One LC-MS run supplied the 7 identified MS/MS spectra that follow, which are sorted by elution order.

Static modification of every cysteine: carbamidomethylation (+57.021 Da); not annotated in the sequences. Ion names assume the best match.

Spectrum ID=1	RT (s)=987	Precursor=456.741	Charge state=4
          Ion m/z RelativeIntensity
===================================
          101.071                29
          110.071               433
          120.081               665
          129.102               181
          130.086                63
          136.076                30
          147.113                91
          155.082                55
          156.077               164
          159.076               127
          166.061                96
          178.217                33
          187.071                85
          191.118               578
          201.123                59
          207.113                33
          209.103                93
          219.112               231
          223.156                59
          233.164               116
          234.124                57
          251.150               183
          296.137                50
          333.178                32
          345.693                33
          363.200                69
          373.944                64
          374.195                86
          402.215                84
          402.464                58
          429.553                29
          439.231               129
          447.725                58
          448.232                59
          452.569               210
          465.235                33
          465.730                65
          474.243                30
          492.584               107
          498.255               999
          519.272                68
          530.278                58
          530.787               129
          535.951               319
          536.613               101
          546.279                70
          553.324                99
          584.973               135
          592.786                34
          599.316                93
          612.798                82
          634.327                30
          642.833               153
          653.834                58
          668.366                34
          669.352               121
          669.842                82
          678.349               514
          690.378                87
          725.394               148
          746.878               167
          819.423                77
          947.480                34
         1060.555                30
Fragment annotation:
ion	m/z
y1+	156.077
y4+	553.324
y5+	690.378
y5++	345.693
y6+	819.423
y7+	947.480
y7++	474.243
y8+	1060.555
y8++	530.787
y9++	599.316
y10++	642.833
y11++	678.349
y11+++	452.569
y12++	746.878
y12+++	498.255
y12++++	373.944
y13+++	535.951
y13++++	402.215
y14+++	584.973
b2+	219.112
b13+++	519.272
y2-H2O+	251.150
y7-H2O++	465.235
y7-NH3++	465.730
y11-NH3++	669.842
a2+	191.118
internal AS	159.076
internal HA	209.103
internal HAS	296.137
Imm-Q	101.071
Imm-H	110.071
Imm-F	120.081
y12++++ M+1	374.195
y13++++ M+1	402.464
Proposed sequence: AFIHASHLQEHQRIH, firm

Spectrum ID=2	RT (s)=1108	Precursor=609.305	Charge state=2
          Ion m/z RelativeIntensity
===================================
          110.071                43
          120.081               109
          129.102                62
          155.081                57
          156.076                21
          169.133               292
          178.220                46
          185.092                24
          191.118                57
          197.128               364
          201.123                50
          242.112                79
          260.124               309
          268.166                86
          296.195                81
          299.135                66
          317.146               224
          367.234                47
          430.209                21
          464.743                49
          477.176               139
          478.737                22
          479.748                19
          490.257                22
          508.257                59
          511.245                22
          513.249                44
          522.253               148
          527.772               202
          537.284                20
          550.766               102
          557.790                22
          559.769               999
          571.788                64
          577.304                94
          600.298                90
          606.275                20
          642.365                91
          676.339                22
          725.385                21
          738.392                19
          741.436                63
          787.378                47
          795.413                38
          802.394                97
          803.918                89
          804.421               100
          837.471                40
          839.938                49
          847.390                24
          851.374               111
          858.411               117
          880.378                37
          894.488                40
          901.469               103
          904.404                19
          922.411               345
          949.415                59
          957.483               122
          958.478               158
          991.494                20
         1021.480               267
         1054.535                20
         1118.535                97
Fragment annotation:
ion	m/z
y3+	260.124
y4+	317.146
y5+	477.176
y8+	851.374
y9+	922.411
y10+	1021.480
y10++	511.245
y11+	1118.535
y11++	559.769
b2+	197.128
b3+	296.195
b4+	367.234
b6+	642.365
b7+	741.436
b8+	901.469
b9+	958.478
b9++	479.748
b11++	571.788
y3-H2O+	242.112
y4-H2O+	299.135
y8-CH4SO+	787.378
y9-CH4SO+	858.411
y9-H2O+	904.404
y10-CH4SO+	957.483
y11-CH4SO+	1054.535
y11-CH4SO++	527.772
y11-H2O++	550.766
b8-CH4SO+	837.471
b9-CH4SO+	894.488
a2+	169.133
precursor-CH4SO++	577.304
precursor-H2O++	600.298
internal GP	155.081
internal PS	185.092
internal PVA	268.166
Proposed sequence: VPVAKM[Oxidation]VCGPSG, firm

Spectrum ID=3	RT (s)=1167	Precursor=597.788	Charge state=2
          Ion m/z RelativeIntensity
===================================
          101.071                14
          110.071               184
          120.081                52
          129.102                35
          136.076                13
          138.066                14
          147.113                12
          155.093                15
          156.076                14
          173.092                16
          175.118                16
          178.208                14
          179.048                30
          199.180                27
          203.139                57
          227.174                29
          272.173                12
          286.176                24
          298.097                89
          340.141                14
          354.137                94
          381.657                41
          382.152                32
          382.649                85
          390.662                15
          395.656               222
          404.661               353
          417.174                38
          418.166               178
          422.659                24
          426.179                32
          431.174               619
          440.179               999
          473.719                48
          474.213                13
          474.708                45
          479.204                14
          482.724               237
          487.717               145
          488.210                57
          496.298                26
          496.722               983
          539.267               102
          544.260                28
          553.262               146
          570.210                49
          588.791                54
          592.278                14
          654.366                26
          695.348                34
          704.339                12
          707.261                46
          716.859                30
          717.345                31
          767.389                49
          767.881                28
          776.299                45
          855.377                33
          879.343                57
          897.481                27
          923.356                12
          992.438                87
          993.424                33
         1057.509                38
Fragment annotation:
ion	m/z
y2+	203.139
y9+	897.481
y10+	1057.509
b2+	298.097
b5+	570.210
b6+	707.261
b6++	354.137
b7++	404.661
b8++	440.179
b9+	992.438
b9++	496.722
b10++	553.262
b7-H2O++	395.656
b8-H2O++	431.174
b9-H2O++	487.717
b9-NH3++	488.210
b10-H2O++	544.260
internal TA	173.092
internal LI-CO	199.180
internal LI	227.174
internal TAL	286.176
Imm-H	110.071
Proposed sequence: HCSANHTALIA, firm

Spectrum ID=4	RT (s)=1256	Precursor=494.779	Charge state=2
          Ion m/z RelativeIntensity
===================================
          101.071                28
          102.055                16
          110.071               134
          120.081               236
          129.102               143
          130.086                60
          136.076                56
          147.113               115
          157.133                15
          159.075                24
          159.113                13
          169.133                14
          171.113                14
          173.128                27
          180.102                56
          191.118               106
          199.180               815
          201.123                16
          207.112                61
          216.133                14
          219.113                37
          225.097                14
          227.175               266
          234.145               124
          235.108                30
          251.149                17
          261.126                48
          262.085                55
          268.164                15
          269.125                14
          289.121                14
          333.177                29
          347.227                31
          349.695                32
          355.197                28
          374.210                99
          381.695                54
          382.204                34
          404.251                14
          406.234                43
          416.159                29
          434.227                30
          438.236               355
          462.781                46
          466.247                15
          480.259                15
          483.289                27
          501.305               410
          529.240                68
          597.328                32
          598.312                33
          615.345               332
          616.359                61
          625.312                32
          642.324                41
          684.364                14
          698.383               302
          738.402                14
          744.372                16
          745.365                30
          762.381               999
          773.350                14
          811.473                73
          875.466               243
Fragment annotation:
ion	m/z
y1+	147.113
y2+	234.145
y3+	347.227
y4+	404.251
y5+	501.305
y6+	615.345
y7+	762.381
y7++	381.695
y8+	875.466
y8++	438.236
b2+	227.175
b3+	374.210
b6+	642.324
y1-H2O+	129.102
y1-NH3+	130.086
y2-H2O+	216.133
y5-H2O+	483.289
y7-CH4SO+	698.383
y7-H2O+	744.372
y7-CH4SO++	349.695
y8-CH4SO+	811.473
y8-CH4SO++	406.234
a2+	199.180
precursor-CH4SO++	462.781
internal GI	171.113
internal IS-CO	173.128
internal IS	201.123
internal IM[Oxidation]	261.126
internal M[Oxidation]N	262.085
internal PGI	268.164
internal NPG	269.125
internal PGIS	355.197
internal NPGI	382.204
internal M[Oxidation]NPG	416.159
y6+ M+1	616.359
Proposed sequence: IIM[Oxidation]NPGISK, firm

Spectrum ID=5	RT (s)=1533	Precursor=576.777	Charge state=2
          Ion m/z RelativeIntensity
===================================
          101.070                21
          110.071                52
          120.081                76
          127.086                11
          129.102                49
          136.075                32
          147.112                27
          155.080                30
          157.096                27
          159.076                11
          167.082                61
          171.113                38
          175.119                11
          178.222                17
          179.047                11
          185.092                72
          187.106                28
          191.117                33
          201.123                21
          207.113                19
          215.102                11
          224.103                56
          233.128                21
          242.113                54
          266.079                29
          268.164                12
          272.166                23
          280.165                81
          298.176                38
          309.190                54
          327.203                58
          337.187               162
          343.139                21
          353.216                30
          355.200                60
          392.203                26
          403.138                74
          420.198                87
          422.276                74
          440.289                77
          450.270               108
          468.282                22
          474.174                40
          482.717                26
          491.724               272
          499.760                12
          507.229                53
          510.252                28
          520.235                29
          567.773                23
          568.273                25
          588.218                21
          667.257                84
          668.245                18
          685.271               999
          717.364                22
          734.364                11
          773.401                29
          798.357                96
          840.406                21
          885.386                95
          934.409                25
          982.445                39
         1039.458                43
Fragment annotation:
ion	m/z
y1+	179.047
y2+	266.079
y3+	403.138
y4+	474.174
y5+	588.218
y6+	685.271
y6++	343.139
y7+	798.357
y8+	885.386
y9+	982.445
y9++	491.724
y10+	1039.458
y10++	520.235
b2+	171.113
b3+	268.164
b4+	355.200
b5+	468.282
y6-H2O+	667.257
y6-NH3+	668.245
y9-H2O++	482.717
b4-H2O+	337.187
b5-H2O+	450.270
a4+	327.203
a5+	440.289
precursor-H2O++	567.773
internal GP-CO	127.086
internal GP	155.080
internal PS-CO	157.096
internal PS-H2O	167.082
internal PS	185.092
internal SI	201.123
internal GPS-H2O	224.103
internal GPS	242.113
internal PSI-H2O	280.165
internal PSI	298.176
internal PNAH	420.198
internal PNAHS	507.229
Imm-H	110.071
precursor-H2O++ M+1	568.273
Proposed sequence: LGPSIPNAHSC, firm

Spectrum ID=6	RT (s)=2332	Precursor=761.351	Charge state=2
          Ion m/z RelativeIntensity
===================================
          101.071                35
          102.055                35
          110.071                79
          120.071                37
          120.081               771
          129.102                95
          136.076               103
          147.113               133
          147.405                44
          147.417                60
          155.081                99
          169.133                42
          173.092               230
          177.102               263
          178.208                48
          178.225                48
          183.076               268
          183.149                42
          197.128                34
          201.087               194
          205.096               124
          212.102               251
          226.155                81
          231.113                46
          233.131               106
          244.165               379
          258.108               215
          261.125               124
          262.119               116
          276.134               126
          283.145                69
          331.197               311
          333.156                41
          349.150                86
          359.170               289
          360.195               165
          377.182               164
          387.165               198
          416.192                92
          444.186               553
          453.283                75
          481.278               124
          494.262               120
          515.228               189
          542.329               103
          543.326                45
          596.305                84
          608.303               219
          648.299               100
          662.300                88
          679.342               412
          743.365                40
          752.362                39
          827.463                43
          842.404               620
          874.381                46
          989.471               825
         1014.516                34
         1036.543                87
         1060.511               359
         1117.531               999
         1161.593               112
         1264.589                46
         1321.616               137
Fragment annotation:
ion	m/z
y1+	147.113
y2+	244.165
y3+	331.197
y4+	494.262
y5+	608.303
y6+	679.342
y7+	842.404
y8+	989.471
y9+	1060.511
y10+	1117.531
y11+	1264.589
y12+	1321.616
b2+	201.087
b3+	258.108
y1-H2O+	129.102
y2-H2O+	226.155
b2-H2O+	183.076
b4-H2O+	387.165
b5-H2O+	444.186
b6-H2O+	515.228
b7-H2O+	662.300
a1+	102.055
a2+	173.092
internal GF-CO	177.102
internal GF	205.096
internal GFG	262.119
internal AGF	276.134
internal AGFG	333.156
internal YAN	349.150
Imm-F	120.081
Imm-Y	136.076
Proposed sequence: EAGFGAFYANYSPK, good

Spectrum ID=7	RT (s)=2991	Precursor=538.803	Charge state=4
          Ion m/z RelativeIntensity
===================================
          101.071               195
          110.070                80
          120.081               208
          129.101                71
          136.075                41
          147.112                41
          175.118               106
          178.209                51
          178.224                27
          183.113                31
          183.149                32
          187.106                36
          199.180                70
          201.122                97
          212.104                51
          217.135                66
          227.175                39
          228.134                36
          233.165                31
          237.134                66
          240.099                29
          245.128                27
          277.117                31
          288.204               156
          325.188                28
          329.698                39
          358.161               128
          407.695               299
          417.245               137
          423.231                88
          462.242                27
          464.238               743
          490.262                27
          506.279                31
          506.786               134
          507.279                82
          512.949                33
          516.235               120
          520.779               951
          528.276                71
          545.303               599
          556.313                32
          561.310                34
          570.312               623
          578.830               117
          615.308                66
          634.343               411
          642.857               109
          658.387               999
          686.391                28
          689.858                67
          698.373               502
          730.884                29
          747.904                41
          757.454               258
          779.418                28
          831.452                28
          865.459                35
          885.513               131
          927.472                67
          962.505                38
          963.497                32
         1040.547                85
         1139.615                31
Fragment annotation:
ion	m/z
y1+	175.118
y2+	288.204
y3+	417.245
y4+	545.303
y5+	658.387
y5++	329.698
y6+	757.454
y7+	885.513
b2+	237.134
b6++	358.161
b7++	407.695
b8+	927.472
b8++	464.238
b9+	1040.547
b9++	520.779
b10+	1139.615
b10++	570.312
b11++	634.343
b11+++	423.231
b12++	698.373
b13++	747.904
y4-NH3+	528.276
b10-H2O++	561.310
b12-NH3++	689.858
internal LI-CO	199.180
internal LI	227.175
internal VQ	228.134
Imm-Q	101.071
Imm-H	110.070
Proposed sequence: HVEPDHVLIVQQVLQELR, firm

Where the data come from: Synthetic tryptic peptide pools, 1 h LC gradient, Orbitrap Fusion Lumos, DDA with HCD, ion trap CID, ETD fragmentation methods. Conditions of this sample: run type: standard; material: synthetic tryptic peptide pool. The data were collected using HCD fragmentation. The peptides are synthetic standards.